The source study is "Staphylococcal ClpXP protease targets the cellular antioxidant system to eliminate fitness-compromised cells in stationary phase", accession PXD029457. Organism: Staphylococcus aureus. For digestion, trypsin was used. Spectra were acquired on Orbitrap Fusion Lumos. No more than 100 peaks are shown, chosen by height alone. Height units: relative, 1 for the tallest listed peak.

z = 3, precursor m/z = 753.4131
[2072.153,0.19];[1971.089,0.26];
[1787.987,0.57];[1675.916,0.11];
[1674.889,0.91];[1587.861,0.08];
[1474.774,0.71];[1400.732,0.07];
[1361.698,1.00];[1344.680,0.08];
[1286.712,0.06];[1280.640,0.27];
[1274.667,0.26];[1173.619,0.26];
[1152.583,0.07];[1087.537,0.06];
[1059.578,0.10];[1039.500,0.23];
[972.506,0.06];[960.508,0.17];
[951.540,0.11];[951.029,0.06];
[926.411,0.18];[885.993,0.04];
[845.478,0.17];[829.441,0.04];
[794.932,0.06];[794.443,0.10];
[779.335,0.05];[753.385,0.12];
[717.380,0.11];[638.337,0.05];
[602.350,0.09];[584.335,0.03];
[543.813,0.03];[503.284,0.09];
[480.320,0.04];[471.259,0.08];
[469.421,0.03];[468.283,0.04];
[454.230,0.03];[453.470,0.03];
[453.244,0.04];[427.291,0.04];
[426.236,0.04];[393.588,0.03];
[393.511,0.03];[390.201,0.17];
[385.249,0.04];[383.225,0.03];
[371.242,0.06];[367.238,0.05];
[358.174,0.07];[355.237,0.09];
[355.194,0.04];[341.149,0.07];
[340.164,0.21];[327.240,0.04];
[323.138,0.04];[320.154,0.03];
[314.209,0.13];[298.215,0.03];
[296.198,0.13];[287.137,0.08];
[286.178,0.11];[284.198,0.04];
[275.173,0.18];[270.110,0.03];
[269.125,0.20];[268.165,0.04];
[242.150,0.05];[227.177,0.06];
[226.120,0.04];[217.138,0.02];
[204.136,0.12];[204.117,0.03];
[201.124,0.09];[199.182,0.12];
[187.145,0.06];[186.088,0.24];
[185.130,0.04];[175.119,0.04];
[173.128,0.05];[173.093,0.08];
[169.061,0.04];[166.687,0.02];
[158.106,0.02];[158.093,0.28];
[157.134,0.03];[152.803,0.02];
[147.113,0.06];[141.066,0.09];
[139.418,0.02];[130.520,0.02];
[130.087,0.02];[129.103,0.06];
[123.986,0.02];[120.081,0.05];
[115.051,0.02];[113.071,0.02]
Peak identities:
  147.113 y1 +K
  204.136 y2 +G
  275.173 y3 +A
  390.201 y4 +D
  503.284 y5 +I
  602.350 y6 +V
  717.380 y7 +D
  845.478 y8 +K
  960.508 y9 +D
  1059.578 y10 +V
  1173.619 y11 +N
  1274.667 y12 +T
  1361.698 y13 +S
  1474.774 y14 +L
  1587.861 y15 +L
  794.443 y15++
  1674.889 y16 +S
  1787.987 y17 +I
  951.029 y18++ +L
  186.088 b2 +NA
  287.137 b3 +T
  358.174 b4 +A
  471.259 b5 +L
  584.335 b6 +I
  129.103 y1-H2O
  130.087 y1-NH3
  1344.680 y13-NH3
  829.441 y16-NH3++
  885.993 y17-NH3++
  169.061 b2-NH3
  269.125 b3-H2O
  270.110 b3-NH3
  340.164 b4-H2O
  341.149 b4-NH3
  453.244 b5-H2O
  454.230 b5-NH3
  158.093 a2
  157.134 int AL-CO
  173.093 int AT
  173.128 int IS-CO
  185.130 int AL
  199.182 int LI-CO
  201.124 int IS
  227.177 int LI
  268.165 int TAL-H2O
  286.178 int TAL
  296.198 int LIS-H2O
  298.215 int ALI
  314.209 int LIS
  385.249 int ALIS
  427.291 int LISL
First choice: NATALISLLSTNVDKDVIDAGK (near certain)
Elemental formula: C97H168N26O35
Error: +0.4 ppm
Explained intensity: 71%
Bond coverage: 20 of 21
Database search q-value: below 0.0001
Measured neutral mass: 2257.217 Da